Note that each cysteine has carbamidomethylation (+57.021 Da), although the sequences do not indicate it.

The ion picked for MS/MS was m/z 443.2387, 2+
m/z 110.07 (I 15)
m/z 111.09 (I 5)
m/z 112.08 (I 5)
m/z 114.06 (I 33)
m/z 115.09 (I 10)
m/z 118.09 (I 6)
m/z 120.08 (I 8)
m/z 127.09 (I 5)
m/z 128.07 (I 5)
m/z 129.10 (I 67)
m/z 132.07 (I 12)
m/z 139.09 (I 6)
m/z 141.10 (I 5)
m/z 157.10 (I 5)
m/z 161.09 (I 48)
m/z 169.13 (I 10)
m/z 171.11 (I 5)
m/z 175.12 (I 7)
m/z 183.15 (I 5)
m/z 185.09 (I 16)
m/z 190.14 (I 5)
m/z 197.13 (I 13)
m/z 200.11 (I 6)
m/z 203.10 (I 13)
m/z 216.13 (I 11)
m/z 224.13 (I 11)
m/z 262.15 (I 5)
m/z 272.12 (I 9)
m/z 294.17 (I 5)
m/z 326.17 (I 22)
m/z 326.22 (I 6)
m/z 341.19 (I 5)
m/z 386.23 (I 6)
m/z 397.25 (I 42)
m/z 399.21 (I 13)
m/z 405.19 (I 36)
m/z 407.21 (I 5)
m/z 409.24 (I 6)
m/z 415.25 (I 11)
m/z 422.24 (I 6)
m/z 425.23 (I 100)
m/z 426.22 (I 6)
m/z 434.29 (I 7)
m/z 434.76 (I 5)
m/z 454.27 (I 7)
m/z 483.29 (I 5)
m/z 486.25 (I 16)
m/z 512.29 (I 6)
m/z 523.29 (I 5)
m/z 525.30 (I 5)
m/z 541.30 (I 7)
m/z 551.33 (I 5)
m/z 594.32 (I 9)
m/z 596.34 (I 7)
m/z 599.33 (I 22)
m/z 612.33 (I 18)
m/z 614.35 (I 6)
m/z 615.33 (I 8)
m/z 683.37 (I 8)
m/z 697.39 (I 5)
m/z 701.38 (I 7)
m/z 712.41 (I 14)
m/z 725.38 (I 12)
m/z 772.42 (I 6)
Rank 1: [Acetyl]-AASKPVEAA 0.99
Modified residues: acetylation on the N-terminus
Chemical formula: C38H64N10O14
Monoisotopic mass: 884.4603 Da
Share of listed intensity explained: 23%
Cleavages seen: 6 of 8
Protein: Mitochondrial import receptor subunit TOM70 (TOMM70, O94826)
Residues: 2-10
Species: Homo sapiens
Observed mass: 884.463 Da
Residues whose order the peaks leave open: P5-V6
Peak labels: 114.06 b1, 157.10 a2, 161.09 y2, 185.09 b2, 272.12 b3, 454.27 internal-KPVE, 486.25 y5, 596.34 b6, 614.35 y6, 683.37 y7-H2O, 697.39 a7, 701.38 y7, 725.38 b7, 772.42 y8

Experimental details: The sample originates from Homo sapiens. The sample: strain: BT245; material: cells; genotype: H3K27M knockout (mutant H3F3A allele disrupted); health: diffuse midline glioma, H3K27-altered; treatment: untreated; medium: tumour stem medium; extract: HLA class I immunoprecipitation (W6/32). The experiment did not involve protease digestion of the sample. Instrument: Orbitrap Exploris 480 (fragmentation by HCD).